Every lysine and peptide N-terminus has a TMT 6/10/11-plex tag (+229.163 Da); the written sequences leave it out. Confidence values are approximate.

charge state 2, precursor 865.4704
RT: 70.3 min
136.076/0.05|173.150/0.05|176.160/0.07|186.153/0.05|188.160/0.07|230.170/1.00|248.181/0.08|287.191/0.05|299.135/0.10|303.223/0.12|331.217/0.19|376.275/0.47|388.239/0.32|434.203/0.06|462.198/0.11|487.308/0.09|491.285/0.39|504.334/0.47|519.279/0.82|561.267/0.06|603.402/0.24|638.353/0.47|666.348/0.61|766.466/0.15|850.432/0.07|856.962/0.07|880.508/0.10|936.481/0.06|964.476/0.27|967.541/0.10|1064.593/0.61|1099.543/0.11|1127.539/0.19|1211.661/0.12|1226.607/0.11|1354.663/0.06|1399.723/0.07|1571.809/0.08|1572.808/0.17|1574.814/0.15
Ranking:
1) TGMFPSNYVQK: 0.99
Mods: only the fixed ones
Formula: C73[13C]8H126N16[15N]2O21S
Calculated mass: 1728.9275 Da
Mass error: -0.7 ppm
Intensity explained: 90%
Order taken from the database: none
Peak identities:
376.275 → y1
504.334 → y2
603.402 → y3
766.466 → y4
880.508 → y5
967.541 → y6
1064.593 → y7
1211.661 → y8
1399.723 → y10
331.217 → b1
388.239 → b2
519.279 → b3
666.348 → b4
850.432 → b6
964.476 → b7
1127.539 → b8
1226.607 → b9
1354.663 → b10
487.308 → y2-NH3
303.223 → a1
491.285 → a3
638.353 → a4
936.481 → a7
1099.543 → a8
856.962 → parent-NH3(2+)
299.135 → internal-PSN
462.198 → internal-PSNY
561.267 → internal-PSNYV
136.076 → imm(Y)
230.170 → cleaved tag

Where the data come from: The analysed material came from Drosophila melanogaster. Sample conditions: run type: fraction series; strain: w1118; material: thorax (skeletal muscle), male; mixed conditions: age 1 week and 8 weeks; fraction: 7. Proteins were proteolysed with trypsin. Acquisition: HCD on Orbitrap Fusion.